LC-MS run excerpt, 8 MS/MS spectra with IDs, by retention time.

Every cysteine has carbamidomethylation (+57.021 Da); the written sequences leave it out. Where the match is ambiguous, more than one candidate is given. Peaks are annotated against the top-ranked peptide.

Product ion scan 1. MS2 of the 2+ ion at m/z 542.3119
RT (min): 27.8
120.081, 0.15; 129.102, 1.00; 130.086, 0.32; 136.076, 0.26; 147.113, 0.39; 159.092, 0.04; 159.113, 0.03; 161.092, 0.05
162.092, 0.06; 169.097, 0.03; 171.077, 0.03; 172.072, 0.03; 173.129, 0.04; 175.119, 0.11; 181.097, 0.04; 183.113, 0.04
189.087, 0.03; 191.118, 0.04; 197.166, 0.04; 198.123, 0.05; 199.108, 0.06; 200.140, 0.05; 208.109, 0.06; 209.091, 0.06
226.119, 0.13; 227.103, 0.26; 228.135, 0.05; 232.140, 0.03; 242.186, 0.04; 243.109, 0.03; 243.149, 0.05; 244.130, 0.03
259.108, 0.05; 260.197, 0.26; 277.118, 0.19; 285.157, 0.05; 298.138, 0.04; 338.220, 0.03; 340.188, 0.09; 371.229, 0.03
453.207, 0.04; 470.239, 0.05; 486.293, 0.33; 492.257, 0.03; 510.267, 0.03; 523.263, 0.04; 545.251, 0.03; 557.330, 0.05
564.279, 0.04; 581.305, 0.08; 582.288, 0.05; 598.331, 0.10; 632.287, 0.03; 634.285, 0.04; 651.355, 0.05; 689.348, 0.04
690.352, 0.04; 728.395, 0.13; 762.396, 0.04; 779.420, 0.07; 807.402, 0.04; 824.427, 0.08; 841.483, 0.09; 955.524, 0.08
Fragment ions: 147.113: y1, 260.197: y2, 486.293: y4, 557.330: y5, 728.395: y7, 841.483: y8, 955.524: y9, 243.149: b2, 598.331: b6, 824.427: b8, 129.102: y1-H2O, 130.086: y1-NH3, 242.186: y2-H2O, 371.229: y3-H2O, 226.119: b2-NH3, 338.220: b3-H2O, 510.267: b5-NH3, 581.305: b6-NH3, 807.402: b8-NH3, 243.109: internal-GNA, 285.157: internal-NLG, 298.138: internal-APE, 340.188: internal-PEI
Best candidate: KNLGNAPEIK (near certain)

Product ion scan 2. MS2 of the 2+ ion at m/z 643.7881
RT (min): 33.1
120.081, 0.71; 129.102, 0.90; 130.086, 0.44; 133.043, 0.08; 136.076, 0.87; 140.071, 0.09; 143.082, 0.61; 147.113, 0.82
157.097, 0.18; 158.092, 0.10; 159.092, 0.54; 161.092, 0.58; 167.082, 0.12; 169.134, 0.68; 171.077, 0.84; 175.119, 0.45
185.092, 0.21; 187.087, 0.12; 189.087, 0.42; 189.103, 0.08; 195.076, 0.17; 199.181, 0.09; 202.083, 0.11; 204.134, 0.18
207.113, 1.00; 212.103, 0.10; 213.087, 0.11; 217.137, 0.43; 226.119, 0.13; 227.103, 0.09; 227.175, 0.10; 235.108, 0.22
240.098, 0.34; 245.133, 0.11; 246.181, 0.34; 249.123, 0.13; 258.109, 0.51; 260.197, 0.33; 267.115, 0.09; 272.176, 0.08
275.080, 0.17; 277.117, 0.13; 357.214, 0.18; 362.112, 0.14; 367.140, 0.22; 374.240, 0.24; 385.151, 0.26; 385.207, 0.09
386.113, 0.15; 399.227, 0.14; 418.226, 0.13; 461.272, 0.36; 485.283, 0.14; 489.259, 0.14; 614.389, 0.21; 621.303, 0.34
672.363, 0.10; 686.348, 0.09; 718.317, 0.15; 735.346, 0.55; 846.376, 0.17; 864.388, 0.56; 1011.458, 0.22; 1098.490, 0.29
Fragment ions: 147.113: y1, 260.197: y2, 374.240: y3, 461.272: y4, 621.303: y5, 735.346: y6, 864.388: y7, 1011.458: y8, 1098.490: y9, 189.087: b2, 129.102: y1-H2O, 130.086: y1-NH3, 357.214: y3-NH3, 718.317: y6-NH3, 846.376: y7-H2O, 171.077: b2-H2O, 258.109: b3-H2O, 161.092: a2, 202.083: internal-SN, 207.113: internal-SF-CO, 235.108: internal-SF, 249.123: internal-FE-CO, 275.080: internal-NC, 277.117: internal-FE, 362.112: internal-NCS, 120.081: immonium F, 133.043: immonium C(cam)
Best candidate: STSFENCSNLK (near certain)

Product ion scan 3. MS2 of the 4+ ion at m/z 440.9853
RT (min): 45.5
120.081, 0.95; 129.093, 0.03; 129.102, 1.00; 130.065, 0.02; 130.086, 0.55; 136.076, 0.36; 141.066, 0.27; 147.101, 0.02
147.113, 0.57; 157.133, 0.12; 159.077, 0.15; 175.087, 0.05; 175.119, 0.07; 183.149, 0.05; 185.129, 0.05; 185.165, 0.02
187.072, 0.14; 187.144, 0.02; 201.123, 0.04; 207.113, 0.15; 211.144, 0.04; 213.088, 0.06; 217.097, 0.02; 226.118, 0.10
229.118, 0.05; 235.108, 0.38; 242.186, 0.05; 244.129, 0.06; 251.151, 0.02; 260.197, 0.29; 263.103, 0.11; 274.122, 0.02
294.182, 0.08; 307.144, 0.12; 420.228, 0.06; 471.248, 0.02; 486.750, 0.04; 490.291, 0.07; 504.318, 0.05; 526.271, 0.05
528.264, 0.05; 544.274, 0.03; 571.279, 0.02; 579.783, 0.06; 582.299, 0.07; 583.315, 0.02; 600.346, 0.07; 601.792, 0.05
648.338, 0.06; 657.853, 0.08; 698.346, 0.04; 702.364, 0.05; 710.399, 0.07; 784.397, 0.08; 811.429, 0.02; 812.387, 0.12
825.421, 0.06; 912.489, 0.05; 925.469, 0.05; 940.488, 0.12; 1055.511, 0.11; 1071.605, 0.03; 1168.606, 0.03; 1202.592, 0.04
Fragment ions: 147.113: y1, 260.197: y2, 490.291: y4, 702.364: y6, 600.346: y10++, 657.853: y11++, 526.271: y13+++, 185.129: b2, 129.102: y1-H2O, 130.086: y1-NH3, 242.186: y2-H2O, 157.133: a2, 120.081: immonium F
Best candidate: IADFDKNVRPDTELK (near certain)

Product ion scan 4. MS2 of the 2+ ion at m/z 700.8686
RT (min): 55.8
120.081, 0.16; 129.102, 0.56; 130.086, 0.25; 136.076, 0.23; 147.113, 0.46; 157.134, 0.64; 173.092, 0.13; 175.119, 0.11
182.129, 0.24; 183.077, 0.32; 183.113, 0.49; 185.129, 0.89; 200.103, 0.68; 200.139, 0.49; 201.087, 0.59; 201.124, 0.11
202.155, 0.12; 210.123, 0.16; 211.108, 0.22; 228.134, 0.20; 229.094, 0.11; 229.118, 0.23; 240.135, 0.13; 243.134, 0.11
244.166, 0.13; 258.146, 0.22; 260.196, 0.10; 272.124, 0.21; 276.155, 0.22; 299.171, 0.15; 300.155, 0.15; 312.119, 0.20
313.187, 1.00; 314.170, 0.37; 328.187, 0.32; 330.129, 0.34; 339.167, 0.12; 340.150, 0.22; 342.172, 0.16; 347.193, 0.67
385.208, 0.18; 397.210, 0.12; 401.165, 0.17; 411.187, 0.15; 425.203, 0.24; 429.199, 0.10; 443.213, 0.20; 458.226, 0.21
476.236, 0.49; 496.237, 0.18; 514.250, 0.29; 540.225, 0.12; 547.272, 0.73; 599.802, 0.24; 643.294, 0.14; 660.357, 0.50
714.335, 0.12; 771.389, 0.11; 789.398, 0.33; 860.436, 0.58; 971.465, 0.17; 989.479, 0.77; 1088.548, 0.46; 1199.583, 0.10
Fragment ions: 147.113: y1, 276.155: y2, 347.193: y3, 476.236: y4, 547.272: y5, 660.357: y6, 789.398: y7, 860.436: y8, 989.479: y9, 1088.548: y10, 185.129: b2, 313.187: b3, 129.102: y1-H2O, 130.086: y1-NH3, 258.146: y2-H2O, 458.226: y4-H2O, 771.389: y7-H2O, 971.465: y9-H2O, 1199.583: y11-NH3, 599.802: y11-H2O++, 157.134: a2, 173.092: internal-EA-CO, 183.077: internal-EA-H2O, 200.103: internal-AQ, 200.139: internal-QV-CO, 201.087: internal-EA, 201.124: internal-VE-CO, 211.108: internal-VE-H2O, 228.134: internal-QV, 229.118: internal-VE, 243.134: internal-EL, 272.124: internal-AEA, 299.171: internal-AQV, 300.155: internal-VEA, 312.119: internal-EAE-H2O, 314.170: internal-AEL, 330.129: internal-EAE, 385.208: internal-AELA, 401.165: internal-AEAE, 429.199: internal-VEAE, 443.213: internal-EAEL
Best candidate: IAQVEAELAEAEK (near certain)

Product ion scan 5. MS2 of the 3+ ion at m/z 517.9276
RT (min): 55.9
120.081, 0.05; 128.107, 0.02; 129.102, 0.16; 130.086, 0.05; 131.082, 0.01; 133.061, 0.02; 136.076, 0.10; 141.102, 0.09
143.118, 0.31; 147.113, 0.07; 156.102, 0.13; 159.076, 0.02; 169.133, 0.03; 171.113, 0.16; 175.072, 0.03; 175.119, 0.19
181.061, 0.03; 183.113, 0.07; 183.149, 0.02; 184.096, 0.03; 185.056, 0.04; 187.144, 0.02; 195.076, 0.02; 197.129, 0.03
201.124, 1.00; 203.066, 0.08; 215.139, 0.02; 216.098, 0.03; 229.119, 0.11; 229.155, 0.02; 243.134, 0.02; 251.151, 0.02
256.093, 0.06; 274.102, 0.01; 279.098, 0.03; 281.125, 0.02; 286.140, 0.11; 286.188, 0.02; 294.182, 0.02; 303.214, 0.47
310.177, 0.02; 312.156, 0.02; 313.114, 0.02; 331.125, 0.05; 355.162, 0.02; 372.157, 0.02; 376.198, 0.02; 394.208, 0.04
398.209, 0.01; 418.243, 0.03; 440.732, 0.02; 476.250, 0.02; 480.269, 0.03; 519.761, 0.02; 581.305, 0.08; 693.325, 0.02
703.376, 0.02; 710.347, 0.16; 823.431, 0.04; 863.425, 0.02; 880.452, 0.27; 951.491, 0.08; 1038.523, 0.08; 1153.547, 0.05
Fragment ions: 175.119: y1, 303.214: y2, 418.243: y3, 581.305: y4, 710.347: y5, 823.431: y6, 880.452: y7, 440.732: y7++, 951.491: y8, 476.250: y8++, 1038.523: y9, 519.761: y9++, 1153.547: y10, 229.119: b2, 286.140: b3, 286.188: y2-NH3, 693.325: y5-NH3, 863.425: y7-NH3, 201.124: a2, 131.082: internal-SA-CO, 143.118: internal-IG-CO, 159.076: internal-SA, 171.113: internal-IG, 175.072: internal-DS-CO, 185.056: internal-DS-H2O, 203.066: internal-DS, 215.139: internal-IE-CO, 216.098: internal-SAG, 243.134: internal-IE, 256.093: internal-DSA-H2O, 274.102: internal-DSA, 279.098: internal-YD, 331.125: internal-DSAG, 136.076: immonium Y
Best candidate: DIGLDSAGIEYDKR (near certain)

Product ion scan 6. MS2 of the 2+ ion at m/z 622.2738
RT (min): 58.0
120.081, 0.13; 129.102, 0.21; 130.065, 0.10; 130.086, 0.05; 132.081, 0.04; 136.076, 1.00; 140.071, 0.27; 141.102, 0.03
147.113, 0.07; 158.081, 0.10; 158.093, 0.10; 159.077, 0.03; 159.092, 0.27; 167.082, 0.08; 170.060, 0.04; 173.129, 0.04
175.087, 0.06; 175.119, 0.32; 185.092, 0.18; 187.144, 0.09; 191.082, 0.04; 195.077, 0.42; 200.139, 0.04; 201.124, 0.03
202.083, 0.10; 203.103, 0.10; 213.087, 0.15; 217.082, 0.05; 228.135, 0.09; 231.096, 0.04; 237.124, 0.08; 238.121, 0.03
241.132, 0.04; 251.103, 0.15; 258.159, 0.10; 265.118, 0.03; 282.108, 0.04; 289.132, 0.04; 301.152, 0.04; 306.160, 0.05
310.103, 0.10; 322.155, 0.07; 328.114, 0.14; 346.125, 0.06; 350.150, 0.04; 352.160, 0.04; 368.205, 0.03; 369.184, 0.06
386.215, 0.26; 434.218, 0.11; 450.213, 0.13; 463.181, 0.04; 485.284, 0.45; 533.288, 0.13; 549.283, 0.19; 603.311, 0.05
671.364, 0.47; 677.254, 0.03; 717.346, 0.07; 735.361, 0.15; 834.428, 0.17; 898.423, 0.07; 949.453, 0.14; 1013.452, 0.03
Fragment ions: 175.119: y1, 322.155: y2, 450.213: y3, 549.283: y4, 735.361: y5, 898.423: y6, 1013.452: y7, 231.096: b2, 346.125: b3, 158.093: y1-NH3, 258.159: y2-CH4SO, 386.215: y3-CH4SO, 485.284: y4-CH4SO, 671.364: y5-CH4SO, 834.428: y6-CH4SO, 949.453: y7-CH4SO, 213.087: b2-H2O, 328.114: b3-H2O, 677.254: b5-H2O, 203.103: a2, 136.076: immonium Y, 159.092: immonium W
Best candidate: ETDYWVQM(+15.99)R (near certain)

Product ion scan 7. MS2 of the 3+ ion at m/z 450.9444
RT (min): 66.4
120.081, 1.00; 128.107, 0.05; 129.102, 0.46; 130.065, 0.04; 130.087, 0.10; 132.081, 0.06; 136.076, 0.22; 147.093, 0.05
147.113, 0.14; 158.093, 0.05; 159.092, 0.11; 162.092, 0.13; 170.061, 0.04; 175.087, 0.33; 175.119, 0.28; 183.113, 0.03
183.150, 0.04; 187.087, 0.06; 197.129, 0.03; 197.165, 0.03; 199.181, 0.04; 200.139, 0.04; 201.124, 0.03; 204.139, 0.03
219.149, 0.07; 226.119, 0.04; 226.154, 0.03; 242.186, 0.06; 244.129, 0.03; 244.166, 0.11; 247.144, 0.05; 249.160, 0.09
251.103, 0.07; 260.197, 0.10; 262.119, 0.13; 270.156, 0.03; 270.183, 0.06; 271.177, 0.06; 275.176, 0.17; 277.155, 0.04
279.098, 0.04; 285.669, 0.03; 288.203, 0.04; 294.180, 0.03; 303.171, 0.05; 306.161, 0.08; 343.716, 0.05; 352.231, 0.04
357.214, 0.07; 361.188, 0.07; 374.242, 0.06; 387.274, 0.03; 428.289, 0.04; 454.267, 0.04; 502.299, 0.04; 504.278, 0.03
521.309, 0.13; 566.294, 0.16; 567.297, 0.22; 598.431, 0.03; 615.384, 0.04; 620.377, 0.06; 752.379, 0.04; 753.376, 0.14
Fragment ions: 147.113: y1, 260.197: y2, 374.242: y3, 521.309: y4, 620.377: y5, 242.186: b2, 129.102: y1-H2O, 130.087: y1-NH3, 357.214: y3-NH3, 504.278: y4-NH3, 361.188: internal-VFN, 120.081: immonium F
Best candidate: KLKDVFVFNLK (near certain)

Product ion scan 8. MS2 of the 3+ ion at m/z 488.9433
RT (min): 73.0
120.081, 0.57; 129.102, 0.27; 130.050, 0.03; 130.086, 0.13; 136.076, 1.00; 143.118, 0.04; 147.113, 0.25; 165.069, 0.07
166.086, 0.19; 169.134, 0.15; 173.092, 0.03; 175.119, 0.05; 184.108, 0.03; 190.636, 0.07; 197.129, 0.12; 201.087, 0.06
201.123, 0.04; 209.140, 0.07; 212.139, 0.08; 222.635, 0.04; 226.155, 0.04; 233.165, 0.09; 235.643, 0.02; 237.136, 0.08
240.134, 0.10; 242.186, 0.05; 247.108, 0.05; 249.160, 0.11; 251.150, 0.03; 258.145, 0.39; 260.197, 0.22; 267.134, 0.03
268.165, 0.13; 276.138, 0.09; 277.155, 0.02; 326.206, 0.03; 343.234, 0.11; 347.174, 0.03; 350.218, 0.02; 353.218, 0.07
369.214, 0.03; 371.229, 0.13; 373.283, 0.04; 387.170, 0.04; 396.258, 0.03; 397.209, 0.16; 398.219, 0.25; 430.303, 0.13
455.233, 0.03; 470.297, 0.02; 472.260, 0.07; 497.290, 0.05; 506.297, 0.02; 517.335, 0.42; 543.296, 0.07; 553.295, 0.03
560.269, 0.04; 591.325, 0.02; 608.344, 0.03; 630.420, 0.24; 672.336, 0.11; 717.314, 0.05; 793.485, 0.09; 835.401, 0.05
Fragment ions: 147.113: y1, 260.197: y2, 373.283: y3, 430.303: y4, 517.335: y5, 630.420: y6, 793.485: y7, 497.290: y9++, 276.138: b2, 472.260: b4, 543.296: b5, 672.336: b6, 835.401: b7, 129.102: y1-H2O, 130.086: y1-NH3, 242.186: y2-H2O, 212.139: b2-CH4SO, 455.233: b4-NH3, 608.344: b6-CH4SO, 169.134: internal-PV-CO, 173.092: internal-AE-CO, 197.129: internal-PV, 201.087: internal-AE, 201.123: internal-LS, 226.155: internal-KP, 240.134: internal-LSG-H2O, 249.160: internal-YL-CO, 258.145: internal-LSG, 268.165: internal-PVA, 277.155: internal-YL, 371.229: internal-LSGL, 396.258: internal-KPVA, 397.209: internal-PVAE, 560.269: internal-PVAEY, 136.076: immonium Y
Best candidate: M(+15.99)KPVAEYLSGLLK (near certain)

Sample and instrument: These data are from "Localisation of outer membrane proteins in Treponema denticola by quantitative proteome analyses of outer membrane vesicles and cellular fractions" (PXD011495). Organism: Treponema denticola ATCC 35405. Experimental condition: strain: ATCC 35405. Enzyme used for proteolysis: trypsin. The mass spectrometer used was Q Exactive, with HCD as the fragmentation method.